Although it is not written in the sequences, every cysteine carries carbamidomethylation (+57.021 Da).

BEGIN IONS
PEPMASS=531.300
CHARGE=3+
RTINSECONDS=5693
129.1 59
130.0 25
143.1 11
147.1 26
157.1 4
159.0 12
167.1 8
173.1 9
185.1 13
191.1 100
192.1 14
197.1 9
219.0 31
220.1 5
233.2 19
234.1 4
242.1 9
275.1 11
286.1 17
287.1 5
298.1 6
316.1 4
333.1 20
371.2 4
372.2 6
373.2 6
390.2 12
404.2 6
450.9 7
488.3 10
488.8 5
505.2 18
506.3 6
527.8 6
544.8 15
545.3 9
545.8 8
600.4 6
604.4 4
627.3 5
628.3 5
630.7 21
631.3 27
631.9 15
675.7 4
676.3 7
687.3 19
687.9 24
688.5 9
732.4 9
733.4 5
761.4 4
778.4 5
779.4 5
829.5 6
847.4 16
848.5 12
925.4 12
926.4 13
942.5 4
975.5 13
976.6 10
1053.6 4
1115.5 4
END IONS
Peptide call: AFIGDIKDKVTAWK (very high, 99%)
Molecular formula: C75H118N18O20
Monoisotopic mass: 1590.8770 Da
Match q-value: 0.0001
From protein: Inter-alpha-trypsin inhibitor heavy chain H1 (Itih1, Q61702)
Precursor neutral mass: 1590.878 Da
Fragment ions:
y1 147.1
y2 333.1
y3 404.2
y4 505.2
y5 604.4
y6 732.4
y7 847.4
y8 975.5
y8 2+ 488.3
y11 2+ 631.3
y12 2+ 687.3
y13 2+ 761.4
b2 219.0
b7 2+ 373.2
y1-H2O 129.1
y2-NH3 316.1
y7-H2O 829.5
b4-H2O 371.2
a2 191.1
y2 2+ or b3 2+ 167.1
Imm-W 159.0
y4 13C 506.3
y6 13C 733.4
y8 13C 976.6

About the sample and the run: Sample source (organism): Mus musculus. The digestion used trypsin. Low-resolution MS/MS; allow 0.5 m/z on fragment masses.